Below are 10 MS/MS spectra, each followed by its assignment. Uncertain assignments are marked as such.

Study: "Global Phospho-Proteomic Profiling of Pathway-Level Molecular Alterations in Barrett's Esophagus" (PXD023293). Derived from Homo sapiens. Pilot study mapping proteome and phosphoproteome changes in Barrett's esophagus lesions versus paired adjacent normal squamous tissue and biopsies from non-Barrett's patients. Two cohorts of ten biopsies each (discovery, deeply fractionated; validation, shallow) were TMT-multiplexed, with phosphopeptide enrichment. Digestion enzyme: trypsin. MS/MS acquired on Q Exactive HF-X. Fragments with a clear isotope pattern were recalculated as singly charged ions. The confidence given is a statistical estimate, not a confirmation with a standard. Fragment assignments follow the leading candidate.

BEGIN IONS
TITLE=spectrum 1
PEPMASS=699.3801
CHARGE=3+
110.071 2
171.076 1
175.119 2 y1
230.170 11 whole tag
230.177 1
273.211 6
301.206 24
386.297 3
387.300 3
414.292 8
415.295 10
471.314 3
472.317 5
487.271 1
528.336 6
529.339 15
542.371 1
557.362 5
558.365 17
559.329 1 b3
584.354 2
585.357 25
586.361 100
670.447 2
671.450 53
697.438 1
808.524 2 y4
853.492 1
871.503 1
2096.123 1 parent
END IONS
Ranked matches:
* [TMT6plex]-ITDEEELNDYK[TMT6plex]LR: 0.90
PTMs: a TMT 6/10/11-plex tag on the N-terminus and a TMT 6/10/11-plex tag on K11 | Bond coverage: 3 of 12 | Observed mass: 2095.118 Da

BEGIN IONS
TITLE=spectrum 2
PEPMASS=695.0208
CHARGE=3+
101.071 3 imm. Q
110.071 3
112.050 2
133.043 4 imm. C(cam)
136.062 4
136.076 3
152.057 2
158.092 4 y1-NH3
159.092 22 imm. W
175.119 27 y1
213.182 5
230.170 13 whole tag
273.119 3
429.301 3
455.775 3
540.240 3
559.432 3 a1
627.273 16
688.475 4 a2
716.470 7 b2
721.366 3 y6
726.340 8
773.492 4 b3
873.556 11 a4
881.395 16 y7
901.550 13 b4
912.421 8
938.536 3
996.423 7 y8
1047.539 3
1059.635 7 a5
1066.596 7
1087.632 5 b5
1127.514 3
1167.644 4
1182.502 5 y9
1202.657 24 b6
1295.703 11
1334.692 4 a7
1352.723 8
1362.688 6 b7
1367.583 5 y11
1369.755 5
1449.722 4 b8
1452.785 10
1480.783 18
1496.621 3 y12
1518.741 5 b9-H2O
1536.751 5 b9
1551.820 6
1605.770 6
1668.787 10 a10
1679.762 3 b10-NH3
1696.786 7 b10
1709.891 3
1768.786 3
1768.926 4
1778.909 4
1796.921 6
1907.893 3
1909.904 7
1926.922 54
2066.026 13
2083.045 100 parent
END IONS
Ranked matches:
* [TMT6plex]-K[TMT6plex]EGQWDC[Carbamidomethyl]SSC[Carbamidomethyl]LVR: 0.99
PTMs: a TMT 6/10/11-plex tag on the N-terminus, a TMT 6/10/11-plex tag on K1, carbamidomethylation on C7 and carbamidomethylation on C10 | Bond coverage: 11 of 12 | Observed mass: 2082.041 Da

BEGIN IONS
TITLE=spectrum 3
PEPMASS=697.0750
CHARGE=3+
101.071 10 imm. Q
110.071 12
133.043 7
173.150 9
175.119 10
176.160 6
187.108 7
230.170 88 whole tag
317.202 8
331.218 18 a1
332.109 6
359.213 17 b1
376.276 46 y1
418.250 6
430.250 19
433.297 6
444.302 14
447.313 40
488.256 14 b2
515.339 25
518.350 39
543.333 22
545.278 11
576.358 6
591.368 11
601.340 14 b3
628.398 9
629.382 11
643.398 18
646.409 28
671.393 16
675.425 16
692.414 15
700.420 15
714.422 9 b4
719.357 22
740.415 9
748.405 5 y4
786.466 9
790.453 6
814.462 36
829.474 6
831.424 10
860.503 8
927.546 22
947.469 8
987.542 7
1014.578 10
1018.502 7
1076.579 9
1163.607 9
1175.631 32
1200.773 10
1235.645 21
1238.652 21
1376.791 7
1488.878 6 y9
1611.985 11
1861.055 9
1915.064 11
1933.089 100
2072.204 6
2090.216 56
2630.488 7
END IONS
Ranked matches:
* [TMT6plex]-EEILAQAK[TMT6plex]ENEK[TMT6plex]: 0.90
PTMs: a TMT 6/10/11-plex tag on the N-terminus, a TMT 6/10/11-plex tag on K8 and a TMT 6/10/11-plex tag on K12 | Bond coverage: 6 of 11 | Observed mass: 2088.203 Da

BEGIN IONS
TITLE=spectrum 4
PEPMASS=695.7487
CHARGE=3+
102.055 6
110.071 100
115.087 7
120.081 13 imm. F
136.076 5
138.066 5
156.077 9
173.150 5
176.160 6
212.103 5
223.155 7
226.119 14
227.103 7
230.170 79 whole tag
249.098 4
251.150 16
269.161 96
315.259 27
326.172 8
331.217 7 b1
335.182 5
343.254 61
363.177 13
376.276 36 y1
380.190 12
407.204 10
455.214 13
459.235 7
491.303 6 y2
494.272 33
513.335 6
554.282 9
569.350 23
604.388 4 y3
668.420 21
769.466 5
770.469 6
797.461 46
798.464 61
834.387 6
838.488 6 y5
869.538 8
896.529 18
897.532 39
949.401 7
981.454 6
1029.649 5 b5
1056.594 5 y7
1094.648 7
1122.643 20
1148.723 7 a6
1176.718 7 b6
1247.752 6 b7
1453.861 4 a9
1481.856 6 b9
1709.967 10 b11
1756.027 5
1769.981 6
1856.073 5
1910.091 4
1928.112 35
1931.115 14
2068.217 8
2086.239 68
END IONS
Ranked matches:
* [TMT6plex]-TLNNK[TMT6plex]FASFIDK[TMT6plex]: 0.90
PTMs: a TMT 6/10/11-plex tag on the N-terminus, a TMT 6/10/11-plex tag on K5 and a TMT 6/10/11-plex tag on K12 | Bond coverage: 7 of 11 | Observed mass: 2084.224 Da

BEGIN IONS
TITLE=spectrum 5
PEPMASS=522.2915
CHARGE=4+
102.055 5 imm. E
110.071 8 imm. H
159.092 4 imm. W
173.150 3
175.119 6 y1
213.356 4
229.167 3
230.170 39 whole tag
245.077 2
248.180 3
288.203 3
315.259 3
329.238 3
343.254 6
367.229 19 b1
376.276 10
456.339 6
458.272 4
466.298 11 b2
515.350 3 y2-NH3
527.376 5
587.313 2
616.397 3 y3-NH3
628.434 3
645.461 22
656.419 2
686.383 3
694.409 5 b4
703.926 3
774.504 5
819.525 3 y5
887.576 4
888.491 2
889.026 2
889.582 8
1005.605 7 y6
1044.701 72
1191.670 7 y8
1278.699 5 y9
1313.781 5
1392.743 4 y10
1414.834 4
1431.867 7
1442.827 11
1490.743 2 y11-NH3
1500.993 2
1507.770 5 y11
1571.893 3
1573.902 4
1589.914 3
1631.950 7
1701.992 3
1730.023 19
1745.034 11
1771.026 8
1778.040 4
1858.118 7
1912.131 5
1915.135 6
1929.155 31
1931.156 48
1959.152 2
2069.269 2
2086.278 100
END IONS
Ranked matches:
* [TMT6plex]-HVLDNSGEWSVTK[TMT6plex]R: 0.90
PTMs: a TMT 6/10/11-plex tag on the N-terminus and a TMT 6/10/11-plex tag on K13 | Bond coverage: 9 of 13 | Observed mass: 2085.137 Da

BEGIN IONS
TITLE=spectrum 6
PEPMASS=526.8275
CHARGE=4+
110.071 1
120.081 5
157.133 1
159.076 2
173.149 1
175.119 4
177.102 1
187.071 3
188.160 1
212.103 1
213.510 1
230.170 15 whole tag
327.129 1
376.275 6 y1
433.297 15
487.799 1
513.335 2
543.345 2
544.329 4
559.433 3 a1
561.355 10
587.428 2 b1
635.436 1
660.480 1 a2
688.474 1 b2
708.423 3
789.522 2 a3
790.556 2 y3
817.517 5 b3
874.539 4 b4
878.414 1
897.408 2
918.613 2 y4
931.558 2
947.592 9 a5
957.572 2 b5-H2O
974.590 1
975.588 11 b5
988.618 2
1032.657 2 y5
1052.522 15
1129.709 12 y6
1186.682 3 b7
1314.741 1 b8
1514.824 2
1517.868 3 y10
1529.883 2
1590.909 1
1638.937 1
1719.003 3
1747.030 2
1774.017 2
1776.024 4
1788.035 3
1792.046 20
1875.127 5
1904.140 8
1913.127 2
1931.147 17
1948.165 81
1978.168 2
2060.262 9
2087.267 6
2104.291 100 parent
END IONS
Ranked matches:
* [TMT6plex]-K[TMT6plex]TEGTPNQGK[TMT6plex]K[TMT6plex]: 0.90
PTMs: a TMT 6/10/11-plex tag on the N-terminus, a TMT 6/10/11-plex tag on K1, a TMT 6/10/11-plex tag on K10 and a TMT 6/10/11-plex tag on K11 | Bond coverage: 9 of 10 | Observed mass: 2103.281 Da

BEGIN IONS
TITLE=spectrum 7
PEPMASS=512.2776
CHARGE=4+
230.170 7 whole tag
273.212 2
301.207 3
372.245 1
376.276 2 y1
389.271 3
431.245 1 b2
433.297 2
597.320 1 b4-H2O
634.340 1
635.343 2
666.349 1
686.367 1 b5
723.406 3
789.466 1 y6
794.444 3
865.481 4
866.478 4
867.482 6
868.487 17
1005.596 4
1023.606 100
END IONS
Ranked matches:
* [TMT6plex]-SNPSAVAGNETPGASTK[TMT6plex]: 0.90
PTMs: a TMT 6/10/11-plex tag on the N-terminus and a TMT 6/10/11-plex tag on K17 | Bond coverage: 4 of 16 | Observed mass: 2045.081 Da

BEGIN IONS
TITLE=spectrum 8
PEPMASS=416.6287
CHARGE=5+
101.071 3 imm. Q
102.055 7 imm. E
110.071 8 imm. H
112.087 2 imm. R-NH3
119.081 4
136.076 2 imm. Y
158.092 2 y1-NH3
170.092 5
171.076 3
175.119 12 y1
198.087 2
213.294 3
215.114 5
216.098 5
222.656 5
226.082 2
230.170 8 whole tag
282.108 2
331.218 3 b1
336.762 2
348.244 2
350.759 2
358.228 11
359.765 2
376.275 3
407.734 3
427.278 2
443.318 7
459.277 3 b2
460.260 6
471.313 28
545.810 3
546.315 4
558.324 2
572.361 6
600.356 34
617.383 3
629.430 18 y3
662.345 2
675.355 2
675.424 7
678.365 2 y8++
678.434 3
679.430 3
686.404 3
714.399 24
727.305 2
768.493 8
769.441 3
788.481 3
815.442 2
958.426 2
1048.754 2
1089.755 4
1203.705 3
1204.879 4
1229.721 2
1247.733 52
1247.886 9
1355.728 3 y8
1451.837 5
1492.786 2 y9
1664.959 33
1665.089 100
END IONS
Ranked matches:
* [TMT6plex]-TQQHYYERDPK[TMT6plex]R: 0.90
PTMs: a TMT 6/10/11-plex tag on the N-terminus and a TMT 6/10/11-plex tag on K11 | Bond coverage: 6 of 11 | Observed mass: 2078.107 Da

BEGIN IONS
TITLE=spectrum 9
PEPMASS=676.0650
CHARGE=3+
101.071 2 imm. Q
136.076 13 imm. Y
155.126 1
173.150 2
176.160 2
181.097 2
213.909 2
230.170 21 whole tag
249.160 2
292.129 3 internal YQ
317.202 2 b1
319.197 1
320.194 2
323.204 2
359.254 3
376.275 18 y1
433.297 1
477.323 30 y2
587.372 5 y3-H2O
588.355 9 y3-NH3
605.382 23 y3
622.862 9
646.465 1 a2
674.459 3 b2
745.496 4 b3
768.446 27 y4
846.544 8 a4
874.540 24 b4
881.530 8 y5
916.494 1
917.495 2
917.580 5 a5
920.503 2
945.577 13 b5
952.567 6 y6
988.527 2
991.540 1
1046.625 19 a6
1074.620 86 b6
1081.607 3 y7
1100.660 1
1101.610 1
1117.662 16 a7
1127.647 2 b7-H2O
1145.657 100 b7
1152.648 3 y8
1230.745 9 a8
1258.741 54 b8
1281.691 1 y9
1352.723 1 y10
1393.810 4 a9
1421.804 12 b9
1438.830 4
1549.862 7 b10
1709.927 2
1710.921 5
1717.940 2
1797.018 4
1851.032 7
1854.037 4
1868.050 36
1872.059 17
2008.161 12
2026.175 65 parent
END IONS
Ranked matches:
* [TMT6plex]-SK[TMT6plex]AEAEALYQTK[TMT6plex]: 0.99
PTMs: a TMT 6/10/11-plex tag on the N-terminus, a TMT 6/10/11-plex tag on K2 and a TMT 6/10/11-plex tag on K12 | Bond coverage: 11 of 11 | Observed mass: 2025.173 Da

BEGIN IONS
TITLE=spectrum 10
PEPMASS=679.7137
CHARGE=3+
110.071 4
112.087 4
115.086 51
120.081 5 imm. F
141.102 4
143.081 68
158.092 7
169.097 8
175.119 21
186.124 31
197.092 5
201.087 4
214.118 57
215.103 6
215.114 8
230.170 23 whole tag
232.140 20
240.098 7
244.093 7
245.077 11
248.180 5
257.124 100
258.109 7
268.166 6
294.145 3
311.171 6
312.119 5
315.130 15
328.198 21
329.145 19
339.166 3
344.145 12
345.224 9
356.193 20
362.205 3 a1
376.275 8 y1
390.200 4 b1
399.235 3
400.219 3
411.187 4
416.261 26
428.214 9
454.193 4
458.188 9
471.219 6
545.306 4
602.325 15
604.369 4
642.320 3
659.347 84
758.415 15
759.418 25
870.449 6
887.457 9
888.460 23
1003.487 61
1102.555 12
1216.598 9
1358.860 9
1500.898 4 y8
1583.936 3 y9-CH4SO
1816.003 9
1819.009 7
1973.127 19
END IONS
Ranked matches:
* [TMT6plex]-C[Carbamidomethyl]M[Oxidation]PTFQFFK[TMT6plex]K[TMT6plex]: 0.55
* [TMT6plex]-DK[TMT6plex]VC[Carbamidomethyl]AVFGGSRGIGR: 0.10
Different peptides fit this precursor.
Observed mass: 2036.119 Da